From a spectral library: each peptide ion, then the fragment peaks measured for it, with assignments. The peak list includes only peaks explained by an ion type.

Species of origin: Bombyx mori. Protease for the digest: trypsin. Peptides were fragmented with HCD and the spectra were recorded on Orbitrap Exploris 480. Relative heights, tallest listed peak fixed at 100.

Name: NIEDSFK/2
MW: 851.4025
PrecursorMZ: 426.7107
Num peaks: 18
101.108 5 Imm-K
102.056 9 Imm-E
120.082 20 Imm-F
129.103 84 y1-18
130.087 63 y1-17
147.114 100 y1
200.141 59 a2
211.109 7 b2-17
228.136 8 b2
276.174 4 y2-18
294.184 10 y2
314.102 6 int(EDS-18)
332.112 5 int(EDS)
381.214 15 y3
478.236 5 y4-18
496.243 17 y4
607.277 17 y5-18
625.288 32 y5
Posterior probability: 95%

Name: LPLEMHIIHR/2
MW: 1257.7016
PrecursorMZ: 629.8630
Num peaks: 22
158.093 10 y1-17
175.120 100 y1
183.150 85 a2
211.146 74 b2
312.182 25 y2
340.189 41 int(PLE)
425.267 38 y3
453.276 16 b4
459.248 10 y7-18(2+)
468.253 14 y7(2+)
471.231 10 int(PLEM)
524.794 20 y8(2+)
538.353 29 y4
573.321 100 y9(2+)
608.287 12 int(PLEMH)
675.412 65 y5
721.375 18 b6
806.453 58 y6
834.458 15 b7
935.494 69 y7
1048.580 64 y8
1145.625 21 y9
Posterior probability: 99%

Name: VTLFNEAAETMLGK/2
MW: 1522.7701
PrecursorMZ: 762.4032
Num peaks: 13
173.130 46 a2
183.114 73 b2-18
201.125 66 b2
204.136 59 y2
296.198 100 b3-18
315.132 16 int(NEA)
317.221 30 y3
448.260 28 y4
749.392 56 y7
820.431 50 y8
949.469 42 y9
1063.527 42 y10
1210.583 29 y11
Posterior probability: 90%

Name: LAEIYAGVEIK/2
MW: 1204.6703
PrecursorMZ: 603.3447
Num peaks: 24
129.103 71 y1-18
130.087 10 y1-17
136.077 100 Imm-Y
147.114 18 y1
157.135 51 a2
185.130 64 b2
228.136 5 int(AGV)
260.199 14 y2
286.141 7 int(GVE)
286.178 4 a3
292.131 5 int(YAG)
314.173 36 b3
357.179 10 int(AGVE)
371.233 10 y3-18
389.242 10 y3
391.198 5 int(YAGV)
488.314 4 y4
545.334 20 y5
616.372 27 y6
779.436 46 y7
892.522 17 y8
1003.559 4 y9-18
1021.564 15 y9
1092.604 10 y10
Posterior probability: 99%

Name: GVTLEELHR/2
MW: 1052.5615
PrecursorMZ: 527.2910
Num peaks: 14
110.072 30 Imm-H
129.103 100 a2
157.098 14 b2
175.120 19 y1
230.152 3 a3
240.136 10 b3-18
258.148 10 b3
312.178 4 y2
554.309 15 y4
665.343 5 y5-18
666.331 3 y5-17
683.352 35 y5
796.438 17 y6
897.484 21 y7
Posterior probability: 99%

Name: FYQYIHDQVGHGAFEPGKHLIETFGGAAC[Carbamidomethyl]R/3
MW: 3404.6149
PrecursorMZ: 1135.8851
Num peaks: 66
251.152 23 int(IH)
253.095 8 int(HD)
264.136 10 int(YQ-28)
283.145 43 a2
283.179 43 int(PGK)
292.131 29 int(YQ)
311.141 29 b2
405.217 8 int(QYI)
439.200 97 b3
455.195 10 int(YQY)
480.223 10 int(HDQV)
533.325 14 int(PGKHL)
591.270 29 y6
602.265 48 b4
666.334 28 y12(2+)
687.353 10 a5
715.350 15 b5
723.339 8 b12(2+)
738.339 23 y7
758.860 13 b13(2+)
807.419 87 y15(2+)
824.415 12 a6
832.397 8 b14(2+)
839.387 46 y8
852.409 24 b6
862.938 11 y16-18(2+)
896.915 12 b15(2+)
897.415 19 b15(2+) M+1
945.479 8 y17(2+)
950.432 10 y9-18
967.440 27 b7
968.434 93 y9
1009.507 21 y19(2+)
1037.999 8 b18(2+)
1038.500 13 b18(2+) M+1
1078.049 11 y20(2+)
1081.516 100 y10
1095.497 21 b8
1097.529 30 b19-18(2+)
1106.552 32 y21(2+)
1130.215 24 p-17(3+)
1156.084 12 y22(2+)
1163.073 12 b20(2+)
1163.572 20 b20(2+) M+1
1194.592 93 y11
1211.601 19 y23-17(2+)
1219.621 7 b21(2+)
1220.119 24 y23(2+)
1251.597 11 b10
1277.631 25 y24(2+)
1331.662 73 y12
1337.652 12 y25-17(2+)
1346.162 46 y25(2+)
1346.659 89 y25(2+) M+1
1360.651 11 a11
1388.653 14 b11
1402.707 13 y26(2+)
1403.201 26 y26(2+) M+1
1484.235 13 y27(2+)
1516.733 17 b13
1613.836 61 y15
1663.784 11 b14
1742.893 8 y16
1792.831 47 b15
1889.941 7 y17
2075.018 8 b18
Posterior probability: 99%